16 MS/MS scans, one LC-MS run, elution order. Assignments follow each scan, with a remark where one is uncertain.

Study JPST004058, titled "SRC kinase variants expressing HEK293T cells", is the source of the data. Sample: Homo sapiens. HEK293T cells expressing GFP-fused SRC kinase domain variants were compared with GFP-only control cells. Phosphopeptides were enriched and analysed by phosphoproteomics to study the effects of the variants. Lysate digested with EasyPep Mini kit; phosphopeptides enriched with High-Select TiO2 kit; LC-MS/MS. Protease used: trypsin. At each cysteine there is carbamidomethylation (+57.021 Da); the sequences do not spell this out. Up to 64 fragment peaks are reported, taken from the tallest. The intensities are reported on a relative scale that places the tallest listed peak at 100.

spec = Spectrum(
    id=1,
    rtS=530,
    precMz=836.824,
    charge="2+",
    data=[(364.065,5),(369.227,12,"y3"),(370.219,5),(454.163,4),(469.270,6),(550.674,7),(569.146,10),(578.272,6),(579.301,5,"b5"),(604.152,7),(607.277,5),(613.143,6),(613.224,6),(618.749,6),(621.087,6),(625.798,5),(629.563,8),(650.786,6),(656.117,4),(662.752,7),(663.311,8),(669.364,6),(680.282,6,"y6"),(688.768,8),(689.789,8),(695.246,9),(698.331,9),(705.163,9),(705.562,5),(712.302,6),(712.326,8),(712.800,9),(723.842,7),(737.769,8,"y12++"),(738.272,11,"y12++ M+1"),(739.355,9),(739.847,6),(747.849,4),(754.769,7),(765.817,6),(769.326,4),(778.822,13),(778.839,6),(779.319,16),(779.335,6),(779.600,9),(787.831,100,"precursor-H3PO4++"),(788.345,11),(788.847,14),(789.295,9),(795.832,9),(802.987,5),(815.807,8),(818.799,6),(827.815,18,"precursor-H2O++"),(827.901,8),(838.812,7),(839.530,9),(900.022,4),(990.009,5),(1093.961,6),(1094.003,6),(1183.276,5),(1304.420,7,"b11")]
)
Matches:
- TPSRHSCS(+79.97)GSS(+79.97)PPR | 0.35
- TPSRHS(+79.97)CSGSS(+79.97)PPR | 0.30
- TPS(+79.97)RHSCSGSS(+79.97)PPR | 0.05
- something else | 0.30

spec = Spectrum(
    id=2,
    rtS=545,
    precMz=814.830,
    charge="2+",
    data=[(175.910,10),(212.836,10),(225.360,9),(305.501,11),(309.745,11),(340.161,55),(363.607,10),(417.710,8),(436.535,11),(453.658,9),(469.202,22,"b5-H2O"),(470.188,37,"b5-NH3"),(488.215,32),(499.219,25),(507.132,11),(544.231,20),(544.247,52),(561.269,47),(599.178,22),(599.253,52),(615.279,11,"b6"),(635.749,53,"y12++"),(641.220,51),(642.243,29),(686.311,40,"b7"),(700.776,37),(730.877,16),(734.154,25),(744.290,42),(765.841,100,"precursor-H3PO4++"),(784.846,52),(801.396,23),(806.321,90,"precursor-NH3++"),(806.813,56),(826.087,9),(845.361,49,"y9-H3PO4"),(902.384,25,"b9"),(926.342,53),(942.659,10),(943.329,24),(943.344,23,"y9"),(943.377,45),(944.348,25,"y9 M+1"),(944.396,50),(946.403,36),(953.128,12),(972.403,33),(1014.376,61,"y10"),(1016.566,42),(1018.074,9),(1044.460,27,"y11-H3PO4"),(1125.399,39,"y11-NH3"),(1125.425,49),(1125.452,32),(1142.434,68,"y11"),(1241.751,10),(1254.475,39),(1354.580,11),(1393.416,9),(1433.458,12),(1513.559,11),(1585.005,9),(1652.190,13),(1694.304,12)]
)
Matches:
- AASEQQADTSGGDS(+79.97)PK | 0.75
- AASEQQADTS(+79.97)GGDSPK | 0.10

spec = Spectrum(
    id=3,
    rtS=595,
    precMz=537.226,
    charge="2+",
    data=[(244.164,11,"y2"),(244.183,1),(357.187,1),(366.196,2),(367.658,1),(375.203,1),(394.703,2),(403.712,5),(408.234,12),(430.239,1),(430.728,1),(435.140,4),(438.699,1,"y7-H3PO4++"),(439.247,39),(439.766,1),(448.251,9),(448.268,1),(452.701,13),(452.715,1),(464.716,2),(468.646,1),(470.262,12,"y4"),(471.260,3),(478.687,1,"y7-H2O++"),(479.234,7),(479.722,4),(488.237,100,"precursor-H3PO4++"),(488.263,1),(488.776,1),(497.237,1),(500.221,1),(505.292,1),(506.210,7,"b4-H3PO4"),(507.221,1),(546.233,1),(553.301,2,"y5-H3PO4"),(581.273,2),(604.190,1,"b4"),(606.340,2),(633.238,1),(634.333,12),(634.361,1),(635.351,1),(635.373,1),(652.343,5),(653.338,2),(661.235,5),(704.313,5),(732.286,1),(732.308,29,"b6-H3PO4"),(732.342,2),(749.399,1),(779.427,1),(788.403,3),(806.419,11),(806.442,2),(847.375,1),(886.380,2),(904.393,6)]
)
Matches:
- VS(+79.97)RT(+79.97)PEPK | 0.98

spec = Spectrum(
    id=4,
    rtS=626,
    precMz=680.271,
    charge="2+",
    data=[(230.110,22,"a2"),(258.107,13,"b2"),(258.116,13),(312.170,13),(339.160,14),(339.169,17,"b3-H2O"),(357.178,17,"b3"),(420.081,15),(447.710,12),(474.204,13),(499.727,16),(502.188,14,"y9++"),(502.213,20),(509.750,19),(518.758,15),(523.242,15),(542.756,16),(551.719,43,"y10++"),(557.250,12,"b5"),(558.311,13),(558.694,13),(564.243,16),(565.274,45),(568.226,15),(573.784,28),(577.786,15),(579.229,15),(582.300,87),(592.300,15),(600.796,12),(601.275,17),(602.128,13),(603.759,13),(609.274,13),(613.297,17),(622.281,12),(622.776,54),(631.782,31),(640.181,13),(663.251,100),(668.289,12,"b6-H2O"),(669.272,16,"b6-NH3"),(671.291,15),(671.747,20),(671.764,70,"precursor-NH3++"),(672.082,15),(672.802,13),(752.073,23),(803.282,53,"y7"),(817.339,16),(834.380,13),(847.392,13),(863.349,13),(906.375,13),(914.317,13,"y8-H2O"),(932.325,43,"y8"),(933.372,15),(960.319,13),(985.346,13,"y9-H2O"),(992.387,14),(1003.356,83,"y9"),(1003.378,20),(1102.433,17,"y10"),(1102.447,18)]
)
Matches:
- EQVAEETS(+79.97)GDSK | 0.40
- EQVAEETSGDS(+79.97)K | 0.30
- EQVAEET(+79.97)SGDSK | 0.15

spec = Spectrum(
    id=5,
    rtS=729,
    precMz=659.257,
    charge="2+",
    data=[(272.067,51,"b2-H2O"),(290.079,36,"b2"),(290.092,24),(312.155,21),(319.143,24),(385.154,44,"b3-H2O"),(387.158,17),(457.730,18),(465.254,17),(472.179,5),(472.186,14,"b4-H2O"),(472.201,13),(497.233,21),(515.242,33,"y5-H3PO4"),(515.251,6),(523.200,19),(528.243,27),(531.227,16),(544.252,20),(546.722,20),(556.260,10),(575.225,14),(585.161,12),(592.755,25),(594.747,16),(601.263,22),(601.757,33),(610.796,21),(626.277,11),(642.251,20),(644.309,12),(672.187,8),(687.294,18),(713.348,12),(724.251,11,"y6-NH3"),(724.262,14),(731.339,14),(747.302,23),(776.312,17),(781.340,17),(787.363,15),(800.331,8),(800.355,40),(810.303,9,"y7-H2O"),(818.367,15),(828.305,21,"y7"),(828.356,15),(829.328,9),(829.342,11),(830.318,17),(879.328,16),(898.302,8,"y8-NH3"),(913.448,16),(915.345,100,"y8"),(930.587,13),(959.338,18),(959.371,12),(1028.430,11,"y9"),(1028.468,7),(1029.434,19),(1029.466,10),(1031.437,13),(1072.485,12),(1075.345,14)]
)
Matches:
- ECISSQSS(+79.97)DPK | 0.60
- ECISSQS(+79.97)SDPK | 0.30

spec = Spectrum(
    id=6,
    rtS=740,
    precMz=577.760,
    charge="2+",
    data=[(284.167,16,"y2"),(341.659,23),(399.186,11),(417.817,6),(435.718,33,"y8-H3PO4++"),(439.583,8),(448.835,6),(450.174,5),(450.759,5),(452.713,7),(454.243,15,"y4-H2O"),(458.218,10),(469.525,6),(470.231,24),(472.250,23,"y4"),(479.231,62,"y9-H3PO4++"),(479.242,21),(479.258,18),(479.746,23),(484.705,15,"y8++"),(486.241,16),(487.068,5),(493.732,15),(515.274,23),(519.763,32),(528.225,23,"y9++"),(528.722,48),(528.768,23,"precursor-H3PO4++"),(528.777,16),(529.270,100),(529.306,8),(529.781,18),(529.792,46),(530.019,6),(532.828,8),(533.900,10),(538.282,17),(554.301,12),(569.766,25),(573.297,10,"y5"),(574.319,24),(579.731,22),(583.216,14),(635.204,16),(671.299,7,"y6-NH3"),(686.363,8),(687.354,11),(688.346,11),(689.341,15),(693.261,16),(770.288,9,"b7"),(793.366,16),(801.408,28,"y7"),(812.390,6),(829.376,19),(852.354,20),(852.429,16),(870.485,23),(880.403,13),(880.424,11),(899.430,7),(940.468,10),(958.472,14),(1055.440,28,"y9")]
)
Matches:
- VSS(+79.97)LDTSTHK | 0.98

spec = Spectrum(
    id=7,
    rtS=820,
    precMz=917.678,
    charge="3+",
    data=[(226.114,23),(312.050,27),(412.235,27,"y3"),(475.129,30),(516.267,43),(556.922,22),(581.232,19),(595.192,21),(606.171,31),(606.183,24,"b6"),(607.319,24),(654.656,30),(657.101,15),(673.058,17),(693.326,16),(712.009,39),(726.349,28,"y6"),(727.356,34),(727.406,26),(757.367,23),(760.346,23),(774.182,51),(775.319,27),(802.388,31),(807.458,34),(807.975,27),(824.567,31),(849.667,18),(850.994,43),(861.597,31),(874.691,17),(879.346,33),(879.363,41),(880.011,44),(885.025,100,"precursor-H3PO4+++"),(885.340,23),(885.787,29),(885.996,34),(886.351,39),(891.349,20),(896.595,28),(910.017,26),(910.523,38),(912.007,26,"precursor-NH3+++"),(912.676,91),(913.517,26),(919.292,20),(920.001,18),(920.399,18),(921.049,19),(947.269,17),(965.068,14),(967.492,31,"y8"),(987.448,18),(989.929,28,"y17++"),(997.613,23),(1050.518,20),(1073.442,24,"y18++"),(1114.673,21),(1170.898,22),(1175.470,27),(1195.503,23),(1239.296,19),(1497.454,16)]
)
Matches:
- SDGACDS(+79.97)PSSDKENSS(+79.97)QIAQDHQK | 0.20
- SDGACDS(+79.97)PSSDKENS(+79.97)SQIAQDHQK | 0.10
- SDGACDS(+79.97)PS(+79.97)SDKENSSQIAQDHQK | 0.10
- SDGACDS(+79.97)PSS(+79.97)DKENSSQIAQDHQK | 0.05
- something else | 0.55

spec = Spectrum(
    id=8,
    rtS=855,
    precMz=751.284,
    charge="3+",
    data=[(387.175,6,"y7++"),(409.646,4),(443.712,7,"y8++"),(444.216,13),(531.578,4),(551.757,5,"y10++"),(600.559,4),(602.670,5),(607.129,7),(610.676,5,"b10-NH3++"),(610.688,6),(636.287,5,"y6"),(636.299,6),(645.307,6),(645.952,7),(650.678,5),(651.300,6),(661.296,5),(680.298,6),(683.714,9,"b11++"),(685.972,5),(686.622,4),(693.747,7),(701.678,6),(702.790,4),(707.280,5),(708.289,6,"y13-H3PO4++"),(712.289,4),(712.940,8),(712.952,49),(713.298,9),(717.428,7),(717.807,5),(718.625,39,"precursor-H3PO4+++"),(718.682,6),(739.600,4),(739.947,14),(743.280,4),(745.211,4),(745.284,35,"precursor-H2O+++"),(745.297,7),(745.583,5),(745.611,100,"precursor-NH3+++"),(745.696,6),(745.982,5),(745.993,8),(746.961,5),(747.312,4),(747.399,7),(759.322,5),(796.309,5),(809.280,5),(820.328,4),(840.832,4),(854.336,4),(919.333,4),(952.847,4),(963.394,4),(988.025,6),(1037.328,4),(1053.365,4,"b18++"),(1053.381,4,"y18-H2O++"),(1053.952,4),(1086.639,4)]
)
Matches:
- QRGS(+79.97)ETDT(+79.97)DSEIHESASDK | 0.35
- QRGS(+79.97)ET(+79.97)DTDSEIHESASDK | 0.20
- QRGSET(+79.97)DT(+79.97)DSEIHESASDK | 0.15
- QRGS(+79.97)ETDTDS(+79.97)EIHESASDK | 0.10
- something else | 0.20

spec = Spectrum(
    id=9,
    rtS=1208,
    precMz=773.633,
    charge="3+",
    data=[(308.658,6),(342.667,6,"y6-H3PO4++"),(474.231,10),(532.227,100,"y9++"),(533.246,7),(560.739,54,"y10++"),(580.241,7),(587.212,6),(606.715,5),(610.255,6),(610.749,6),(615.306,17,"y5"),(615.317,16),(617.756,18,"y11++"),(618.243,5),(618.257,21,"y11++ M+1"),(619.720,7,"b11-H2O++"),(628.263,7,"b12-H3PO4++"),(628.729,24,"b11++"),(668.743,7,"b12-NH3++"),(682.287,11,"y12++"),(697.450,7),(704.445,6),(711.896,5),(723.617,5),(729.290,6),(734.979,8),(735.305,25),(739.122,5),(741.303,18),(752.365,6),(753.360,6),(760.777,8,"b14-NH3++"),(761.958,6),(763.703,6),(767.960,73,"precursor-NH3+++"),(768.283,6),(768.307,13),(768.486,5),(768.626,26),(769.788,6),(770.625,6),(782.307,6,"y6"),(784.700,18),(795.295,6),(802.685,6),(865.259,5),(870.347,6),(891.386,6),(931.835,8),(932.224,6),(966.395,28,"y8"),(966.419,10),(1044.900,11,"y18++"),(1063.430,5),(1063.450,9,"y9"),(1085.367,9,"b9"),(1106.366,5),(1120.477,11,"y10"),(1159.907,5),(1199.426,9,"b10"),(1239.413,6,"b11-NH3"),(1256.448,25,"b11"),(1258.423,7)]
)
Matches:
- TEARSS(+79.97)DEENGPPSS(+79.97)PDLDR | 0.40
- TEARS(+79.97)SDEENGPPSS(+79.97)PDLDR | 0.35
- T(+79.97)EARSSDEENGPPSS(+79.97)PDLDR | 0.10

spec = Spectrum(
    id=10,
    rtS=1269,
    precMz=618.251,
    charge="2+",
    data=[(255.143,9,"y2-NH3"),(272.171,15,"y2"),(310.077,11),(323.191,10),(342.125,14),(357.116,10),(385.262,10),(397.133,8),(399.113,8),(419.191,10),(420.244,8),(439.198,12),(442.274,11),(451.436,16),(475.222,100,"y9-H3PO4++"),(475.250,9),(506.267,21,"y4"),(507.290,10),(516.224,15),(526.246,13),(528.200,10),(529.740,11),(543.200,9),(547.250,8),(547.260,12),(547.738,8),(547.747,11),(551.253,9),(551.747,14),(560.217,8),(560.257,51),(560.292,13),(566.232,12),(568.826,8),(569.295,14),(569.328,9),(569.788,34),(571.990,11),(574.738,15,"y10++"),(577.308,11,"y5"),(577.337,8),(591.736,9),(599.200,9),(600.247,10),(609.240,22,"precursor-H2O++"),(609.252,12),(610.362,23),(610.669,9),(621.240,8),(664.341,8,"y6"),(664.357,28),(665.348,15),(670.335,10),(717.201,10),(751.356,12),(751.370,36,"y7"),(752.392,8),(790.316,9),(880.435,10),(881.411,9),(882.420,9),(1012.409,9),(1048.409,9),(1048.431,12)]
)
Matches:
- STS(+79.97)ESSASFPR | 0.70
- ST(+79.97)SESSASFPR | 0.15
- S(+79.97)TSESSASFPR | 0.15

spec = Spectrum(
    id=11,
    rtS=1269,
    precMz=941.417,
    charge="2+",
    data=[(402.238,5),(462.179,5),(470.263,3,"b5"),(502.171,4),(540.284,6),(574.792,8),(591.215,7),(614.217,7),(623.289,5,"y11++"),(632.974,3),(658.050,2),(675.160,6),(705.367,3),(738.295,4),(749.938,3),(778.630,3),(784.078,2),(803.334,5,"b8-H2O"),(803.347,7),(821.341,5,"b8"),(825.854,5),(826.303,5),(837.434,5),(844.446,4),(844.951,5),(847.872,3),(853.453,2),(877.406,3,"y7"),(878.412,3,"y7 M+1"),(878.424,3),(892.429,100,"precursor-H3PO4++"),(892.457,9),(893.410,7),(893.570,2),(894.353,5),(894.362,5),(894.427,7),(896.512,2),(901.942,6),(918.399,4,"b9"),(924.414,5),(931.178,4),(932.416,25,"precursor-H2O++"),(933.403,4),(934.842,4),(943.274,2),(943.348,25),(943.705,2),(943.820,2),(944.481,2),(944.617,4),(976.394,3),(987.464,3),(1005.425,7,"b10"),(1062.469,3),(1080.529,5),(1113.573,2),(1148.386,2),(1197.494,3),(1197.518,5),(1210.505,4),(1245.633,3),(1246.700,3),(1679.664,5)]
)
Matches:
- STPLAS(+79.97)PSPSPGRS(+79.97)PQR | 0.75
- S(+79.97)TPLASPSPSPGRS(+79.97)PQR | 0.05
- something else | 0.20

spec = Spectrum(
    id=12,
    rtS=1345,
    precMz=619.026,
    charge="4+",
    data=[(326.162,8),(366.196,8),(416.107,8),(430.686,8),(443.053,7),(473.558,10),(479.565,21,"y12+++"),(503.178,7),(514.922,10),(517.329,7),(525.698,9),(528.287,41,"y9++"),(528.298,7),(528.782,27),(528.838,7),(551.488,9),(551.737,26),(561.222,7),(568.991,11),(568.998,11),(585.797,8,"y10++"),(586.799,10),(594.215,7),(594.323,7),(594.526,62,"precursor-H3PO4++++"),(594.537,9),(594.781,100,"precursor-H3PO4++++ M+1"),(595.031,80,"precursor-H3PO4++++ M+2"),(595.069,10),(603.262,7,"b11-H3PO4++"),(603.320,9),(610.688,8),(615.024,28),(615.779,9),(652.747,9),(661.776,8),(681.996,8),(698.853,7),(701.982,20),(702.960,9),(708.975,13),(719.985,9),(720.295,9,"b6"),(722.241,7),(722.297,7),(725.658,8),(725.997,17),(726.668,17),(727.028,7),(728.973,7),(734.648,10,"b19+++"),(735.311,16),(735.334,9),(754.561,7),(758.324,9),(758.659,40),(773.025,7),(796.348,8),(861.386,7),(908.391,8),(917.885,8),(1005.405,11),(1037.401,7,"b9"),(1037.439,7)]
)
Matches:
- S(+79.97)LAPDRSDDEHDPLDNTSRPR | 0.50
- SLAPDRS(+79.97)DDEHDPLDNTSRPR | 0.40

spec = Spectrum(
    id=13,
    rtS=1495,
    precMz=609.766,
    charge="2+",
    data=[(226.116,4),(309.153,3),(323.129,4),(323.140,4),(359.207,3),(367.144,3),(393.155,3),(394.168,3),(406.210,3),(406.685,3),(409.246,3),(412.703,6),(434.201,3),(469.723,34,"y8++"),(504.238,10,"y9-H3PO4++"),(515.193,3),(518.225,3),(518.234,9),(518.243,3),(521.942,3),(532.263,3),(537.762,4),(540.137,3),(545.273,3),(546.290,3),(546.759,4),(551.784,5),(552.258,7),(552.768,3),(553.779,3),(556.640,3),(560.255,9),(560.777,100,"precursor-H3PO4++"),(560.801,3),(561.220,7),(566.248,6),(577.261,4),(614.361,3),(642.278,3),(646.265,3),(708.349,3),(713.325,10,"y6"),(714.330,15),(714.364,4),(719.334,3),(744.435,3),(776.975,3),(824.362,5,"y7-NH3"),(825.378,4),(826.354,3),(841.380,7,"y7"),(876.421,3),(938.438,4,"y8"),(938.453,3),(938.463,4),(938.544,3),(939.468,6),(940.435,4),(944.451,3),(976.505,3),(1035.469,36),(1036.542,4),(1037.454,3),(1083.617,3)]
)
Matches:
- LS(+79.97)PQACSFTK | 0.90

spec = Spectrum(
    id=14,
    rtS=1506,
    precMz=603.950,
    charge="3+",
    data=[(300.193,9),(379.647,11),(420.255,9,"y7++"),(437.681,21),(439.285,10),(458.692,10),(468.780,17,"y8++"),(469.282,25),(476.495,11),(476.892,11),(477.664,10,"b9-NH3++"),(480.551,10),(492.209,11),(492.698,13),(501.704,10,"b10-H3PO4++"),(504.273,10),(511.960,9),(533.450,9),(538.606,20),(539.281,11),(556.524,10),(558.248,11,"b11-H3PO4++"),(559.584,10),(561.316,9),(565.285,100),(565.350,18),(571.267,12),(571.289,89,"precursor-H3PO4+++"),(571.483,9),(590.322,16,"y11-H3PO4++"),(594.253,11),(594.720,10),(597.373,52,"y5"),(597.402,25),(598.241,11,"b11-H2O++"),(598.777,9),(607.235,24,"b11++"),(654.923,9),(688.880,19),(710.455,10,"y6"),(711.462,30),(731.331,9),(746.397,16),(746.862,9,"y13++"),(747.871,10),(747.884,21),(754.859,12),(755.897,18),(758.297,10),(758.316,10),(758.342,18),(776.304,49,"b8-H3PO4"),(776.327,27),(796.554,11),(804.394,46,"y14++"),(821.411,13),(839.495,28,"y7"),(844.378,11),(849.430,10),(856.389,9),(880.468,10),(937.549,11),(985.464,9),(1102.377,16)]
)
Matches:
- SDDSKSSS(+79.97)PELVTHLK | 0.45
- SDDSKSS(+79.97)SPELVTHLK | 0.25
- SDDSKS(+79.97)SSPELVTHLK | 0.15

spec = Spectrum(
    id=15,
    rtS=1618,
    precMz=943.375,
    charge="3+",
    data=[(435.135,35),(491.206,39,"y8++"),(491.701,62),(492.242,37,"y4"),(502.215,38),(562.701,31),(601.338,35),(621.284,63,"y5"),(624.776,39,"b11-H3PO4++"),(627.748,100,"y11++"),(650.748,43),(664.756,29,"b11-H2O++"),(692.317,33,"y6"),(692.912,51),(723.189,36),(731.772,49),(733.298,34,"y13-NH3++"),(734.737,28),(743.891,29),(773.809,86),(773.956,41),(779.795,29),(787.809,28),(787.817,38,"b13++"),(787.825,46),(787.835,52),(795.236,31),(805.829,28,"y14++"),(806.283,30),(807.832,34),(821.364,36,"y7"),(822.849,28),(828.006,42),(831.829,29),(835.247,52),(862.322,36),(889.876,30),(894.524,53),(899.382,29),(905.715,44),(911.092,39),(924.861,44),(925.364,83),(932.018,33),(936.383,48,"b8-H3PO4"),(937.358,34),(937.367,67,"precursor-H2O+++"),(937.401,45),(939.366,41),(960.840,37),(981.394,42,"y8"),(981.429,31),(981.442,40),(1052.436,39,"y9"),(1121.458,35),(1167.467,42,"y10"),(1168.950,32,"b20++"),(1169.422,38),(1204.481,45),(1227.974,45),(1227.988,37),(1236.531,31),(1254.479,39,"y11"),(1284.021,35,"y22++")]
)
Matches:
- CTLPEHES(+79.97)PSQDISDACEAESTER | 0.75
- CT(+79.97)LPEHESPSQDISDACEAESTER | 0.15

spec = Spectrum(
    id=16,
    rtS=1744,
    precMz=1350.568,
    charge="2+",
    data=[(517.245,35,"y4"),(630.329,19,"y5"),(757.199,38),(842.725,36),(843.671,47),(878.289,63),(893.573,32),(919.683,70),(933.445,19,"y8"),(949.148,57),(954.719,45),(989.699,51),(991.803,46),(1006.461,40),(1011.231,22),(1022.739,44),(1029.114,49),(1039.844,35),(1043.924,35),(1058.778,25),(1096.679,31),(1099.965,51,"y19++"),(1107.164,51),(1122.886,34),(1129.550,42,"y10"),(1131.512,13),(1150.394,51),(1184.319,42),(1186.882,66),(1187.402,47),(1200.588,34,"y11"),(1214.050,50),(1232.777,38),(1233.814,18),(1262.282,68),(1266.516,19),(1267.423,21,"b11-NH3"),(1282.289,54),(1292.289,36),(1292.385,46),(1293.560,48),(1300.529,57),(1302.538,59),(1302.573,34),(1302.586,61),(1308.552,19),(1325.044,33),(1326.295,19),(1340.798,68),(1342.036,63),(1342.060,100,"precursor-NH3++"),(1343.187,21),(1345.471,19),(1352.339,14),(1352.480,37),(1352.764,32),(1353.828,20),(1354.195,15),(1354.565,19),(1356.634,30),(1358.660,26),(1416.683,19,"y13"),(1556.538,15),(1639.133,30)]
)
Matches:
- QSATNLES(+79.97)EEDSEAPVDSTLNNNR | 0.45
- QSAT(+79.97)NLESEEDSEAPVDSTLNNNR | 0.20
- QS(+79.97)ATNLESEEDSEAPVDSTLNNNR | 0.20
- something else | 0.15